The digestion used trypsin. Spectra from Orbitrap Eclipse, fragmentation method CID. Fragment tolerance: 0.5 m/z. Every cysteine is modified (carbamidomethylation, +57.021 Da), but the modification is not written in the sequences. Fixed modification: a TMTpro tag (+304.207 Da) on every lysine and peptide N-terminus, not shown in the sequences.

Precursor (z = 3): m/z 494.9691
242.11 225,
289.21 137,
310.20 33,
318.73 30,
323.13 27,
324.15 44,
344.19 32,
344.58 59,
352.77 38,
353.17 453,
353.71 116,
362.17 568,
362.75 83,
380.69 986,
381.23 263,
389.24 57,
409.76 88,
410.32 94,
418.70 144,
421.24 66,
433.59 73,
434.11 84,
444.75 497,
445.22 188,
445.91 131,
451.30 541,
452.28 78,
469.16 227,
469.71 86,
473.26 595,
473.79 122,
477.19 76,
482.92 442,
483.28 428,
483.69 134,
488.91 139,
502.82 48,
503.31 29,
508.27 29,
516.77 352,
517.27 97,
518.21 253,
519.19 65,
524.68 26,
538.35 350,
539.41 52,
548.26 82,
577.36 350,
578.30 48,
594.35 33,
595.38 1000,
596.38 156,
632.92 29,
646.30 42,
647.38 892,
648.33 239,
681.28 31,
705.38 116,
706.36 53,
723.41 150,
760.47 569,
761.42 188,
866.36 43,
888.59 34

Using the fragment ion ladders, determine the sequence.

The neutral mass is 1481.885 Da for the 3+ precursor at m/z 494.9691.

y series, reading in from the C-terminus, initial value water plus a proton (19.018):
y1 451.30: +432.28 = K(+304.21)
y2 538.35: +87.05 = S
y3 595.38: +57.03 = G
y4 723.41: +128.03 = Q
Gap from the last y ion to MH+: 759.48 = a gap, not read here

With a proton (1.007) as the starting point, the b ladder from the N-terminus reads:
b2 548.26: +547.25 = perhaps D + Q, or E + N, or G + W, or R + S, after taking off the terminal +304.21 (order unknown)
b3 647.38: +99.12 = V
b4 760.47: +113.09 = L/I
b5 888.59: +128.12 = Q
From the last b ion to the whole peptide (MH+ - H2O): 576.29 = a gap, not read here

These steps get as far as {547.25}VLQGSK, leaving the gaps open. L = Leu or Ile.

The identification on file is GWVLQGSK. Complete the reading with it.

The gap of 547.25 is (+304.21)-GW, calculated 547.308.
Its calculated mass is 1481.885 Da, and the precursor gives 1481.885.

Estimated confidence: 0.99
Fragment assignments:
362.17 → y4^2 or b1
380.69 → b4^2
409.76 → y5-18^2
418.70 → y5^2
444.75 → b5^2
451.30 → y1
452.28 → y1 13C
473.26 → b6^2
488.91 → parent-18^3
516.77 → b7^2
538.35 → y2
539.41 → y2 13C
548.26 → b2
595.38 → y3
596.38 → y3 13C
647.38 → b3
648.33 → b3 13C
705.38 → y4-18
723.41 → y4
760.47 → b4
761.42 → b4 13C
888.59 → b5